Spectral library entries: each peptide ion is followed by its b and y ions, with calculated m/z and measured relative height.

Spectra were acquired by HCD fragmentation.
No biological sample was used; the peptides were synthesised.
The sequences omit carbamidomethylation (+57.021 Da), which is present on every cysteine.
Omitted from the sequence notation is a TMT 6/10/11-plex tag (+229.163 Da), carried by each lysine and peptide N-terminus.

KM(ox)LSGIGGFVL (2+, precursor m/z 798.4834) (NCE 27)
- pico m/z 231.170, int. 40 y2+
- pico m/z 496.304, int. 20 b5++
- pico m/z 552.846, int. 140 b6++
- pico m/z 581.357, int. 70 b7++
- pico m/z 587.428, int. 20 b1+
- pico m/z 609.868, int. 120 b8++
- pico m/z 683.402, int. 670 b9++
- pico m/z 732.936, int. 1000 b10++
- pico m/z 847.548, int. 10 b3+
- pico m/z 934.580, int. 20 b4+
- pico m/z 1104.685, int. 20 b6+
- pico m/z 1218.728, int. 10 b8+
- pico m/z 1365.797, int. 10 b9+

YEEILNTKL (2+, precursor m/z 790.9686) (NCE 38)
- pico m/z 393.234, int. 590 b1+
- pico m/z 489.360, int. 390 y2+
- pico m/z 522.276, int. 550 b2+
- pico m/z 590.407, int. 360 y3+
- pico m/z 651.319, int. 1000 b3+
- pico m/z 704.450, int. 530 y4+
- pico m/z 725.421, int. 330 b8++
- pico m/z 764.403, int. 720 b4+
- pico m/z 817.534, int. 480 y5+
- pico m/z 877.487, int. 400 b5+
- pico m/z 930.619, int. 200 y6+
- pico m/z 991.530, int. 220 b6+
- pico m/z 1059.661, int. 150 y7+
- pico m/z 1092.578, int. 120 b7+
- pico m/z 1188.704, int. 170 y8+

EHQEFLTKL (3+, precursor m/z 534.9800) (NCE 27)
- pico m/z 132.102, int. 10 y1+
- pico m/z 248.639, int. 10 b2++
- pico m/z 312.669, int. 240 b3++
- pico m/z 352.249, int. 20 y4++
- pico m/z 359.213, int. 20 b1+
- pico m/z 377.190, int. 920 b4++
- pico m/z 425.784, int. 10 y5++
- pico m/z 450.724, int. 1000 b5++
- pico m/z 489.360, int. 250 y2+
- pico m/z 496.272, int. 240 b2+
- pico m/z 507.266, int. 280 b6++
- pico m/z 557.790, int. 80 b7++
- pico m/z 590.407, int. 620 y3+
- pico m/z 624.330, int. 40 b3+
- pico m/z 703.492, int. 250 y4+
- pico m/z 753.373, int. 70 b4+
- pico m/z 850.560, int. 140 y5+
- pico m/z 900.441, int. 30 b5+
- pico m/z 979.603, int. 40 y6+
- pico m/z 1013.525, int. 10 b6+

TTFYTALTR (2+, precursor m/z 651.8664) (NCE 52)
- pico m/z 175.119, int. 1000 y1+
- pico m/z 276.167, int. 150 y2+
- pico m/z 331.218, int. 570 b1+
- pico m/z 389.251, int. 80 y3+
- pico m/z 432.266, int. 800 b2+
- pico m/z 460.288, int. 80 y4+
- pico m/z 561.336, int. 150 y5+
- pico m/z 579.334, int. 650 b3+
- pico m/z 724.399, int. 30 y6+
- pico m/z 742.397, int. 210 b4+
- pico m/z 843.445, int. 70 b5+
- pico m/z 871.467, int. 10 y7+

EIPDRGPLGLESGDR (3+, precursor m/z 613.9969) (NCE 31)
- pico m/z 175.119, int. 500 y1+
- pico m/z 420.742, int. 333 b5++
- pico m/z 434.199, int. 167 y4+
- pico m/z 578.807, int. 500 y11++
- pico m/z 684.377, int. 333 b4+
- pico m/z 703.896, int. 333 b11++
- pico m/z 733.348, int. 167 y7+
- pico m/z 741.389, int. 167 y14++
- pico m/z 833.436, int. 1000 b14++
- pico m/z 1000.506, int. 167 y10+

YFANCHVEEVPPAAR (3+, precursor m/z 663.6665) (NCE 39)
- pico m/z 175.119, int. 370 y1+
- pico m/z 246.156, int. 50 y2+
- pico m/z 256.153, int. 50 y5++
- pico m/z 317.193, int. 30 y3+
- pico m/z 393.234, int. 200 b1+
- pico m/z 414.246, int. 150 y4+
- pico m/z 511.299, int. 1000 y5+
- pico m/z 511.739, int. 460 b6++
- pico m/z 540.302, int. 320 b2+
- pico m/z 552.793, int. 10 y10++
- pico m/z 561.274, int. 160 b7++
- pico m/z 610.367, int. 390 y6+
- pico m/z 611.339, int. 400 b3+
- pico m/z 625.795, int. 270 b8++
- pico m/z 690.316, int. 180 b9++
- pico m/z 725.382, int. 670 b4+
- pico m/z 739.410, int. 290 y7+
- pico m/z 739.850, int. 30 b10++
- pico m/z 868.452, int. 740 y8+
- pico m/z 885.413, int. 750 b5+
- pico m/z 967.521, int. 370 y9+
- pico m/z 1022.472, int. 40 b6+
- pico m/z 1104.580, int. 60 y10+
- pico m/z 1379.625, int. 20 b9+

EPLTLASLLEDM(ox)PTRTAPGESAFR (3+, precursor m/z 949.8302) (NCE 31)
- pico m/z 175.119, int. 180 y1+
- pico m/z 322.187, int. 20 y2+
- pico m/z 359.213, int. 800 b1+
- pico m/z 456.266, int. 10 b2+
- pico m/z 480.257, int. 220 y4+
- pico m/z 546.283, int. 40 y10++
- pico m/z 569.350, int. 60 b3+
- pico m/z 645.333, int. 80 y12++
- pico m/z 670.397, int. 80 b4+
- pico m/z 718.851, int. 1000 y13++
- pico m/z 763.373, int. 120 y7+
- pico m/z 783.481, int. 70 b5+
- pico m/z 834.410, int. 70 y8+
- pico m/z 854.518, int. 110 b6+
- pico m/z 941.551, int. 90 b7+
- pico m/z 953.970, int. 20 y17++
- pico m/z 957.016, int. 30 b15++
- pico m/z 997.486, int. 60 y18++
- pico m/z 1007.540, int. 30 b16++
- pico m/z 1033.005, int. 80 y19++
- pico m/z 1043.059, int. 100 b17++
- pico m/z 1054.635, int. 80 b8+
- pico m/z 1089.547, int. 50 y20++
- pico m/z 1091.559, int. 20 y10+
- pico m/z 1140.070, int. 70 y21++
- pico m/z 1167.719, int. 70 b9+
- pico m/z 1184.617, int. 150 b20++
- pico m/z 1196.612, int. 40 y22++
- pico m/z 1228.133, int. 40 b21++
- pico m/z 1245.139, int. 780 y23++
- pico m/z 1263.652, int. 30 b22++
- pico m/z 1296.761, int. 110 b10+
- pico m/z 1337.186, int. 80 b23++
- pico m/z 1411.788, int. 420 b11+
- pico m/z 1558.824, int. 30 b12+